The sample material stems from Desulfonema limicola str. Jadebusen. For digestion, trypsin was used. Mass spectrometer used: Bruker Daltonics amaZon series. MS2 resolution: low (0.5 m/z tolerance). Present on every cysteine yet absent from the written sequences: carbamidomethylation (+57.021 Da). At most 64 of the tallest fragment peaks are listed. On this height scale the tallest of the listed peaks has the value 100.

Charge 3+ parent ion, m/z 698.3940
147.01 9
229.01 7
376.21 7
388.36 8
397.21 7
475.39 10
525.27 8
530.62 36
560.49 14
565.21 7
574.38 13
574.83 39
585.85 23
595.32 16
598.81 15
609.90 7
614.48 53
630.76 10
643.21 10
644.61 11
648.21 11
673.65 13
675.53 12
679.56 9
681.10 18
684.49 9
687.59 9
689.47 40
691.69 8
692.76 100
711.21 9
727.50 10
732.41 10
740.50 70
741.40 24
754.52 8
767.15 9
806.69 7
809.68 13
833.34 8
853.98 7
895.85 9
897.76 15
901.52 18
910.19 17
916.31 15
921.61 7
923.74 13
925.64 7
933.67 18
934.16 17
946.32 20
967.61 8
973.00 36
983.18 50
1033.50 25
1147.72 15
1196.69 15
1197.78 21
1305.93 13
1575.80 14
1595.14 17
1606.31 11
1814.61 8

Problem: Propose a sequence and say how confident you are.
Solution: KVASIDIPVHSASDLGIDAGK, 0.99

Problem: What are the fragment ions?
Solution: precursor-H2O+++ 692.76 | y15++ 740.50 | b6 614.48 | y20++ 983.18 | b10++ 530.62 | y11 1033.50 | y12++ 585.85 | y19++ 933.67 | b18++ 910.19 | b11 1147.72 | y6 560.49 | b13 1305.93 | y7 673.65 | b11++ 574.38 | b9 923.74 | b13-H2O++ 644.61 | b7 727.50 | b19+++ 630.76 | b14++ 711.21 | y1 147.01 | b11-H2O++ 565.21 | b8-H2O 806.69 | b12++ 609.90

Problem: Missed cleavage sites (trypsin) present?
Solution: The peptide has 1, after K1.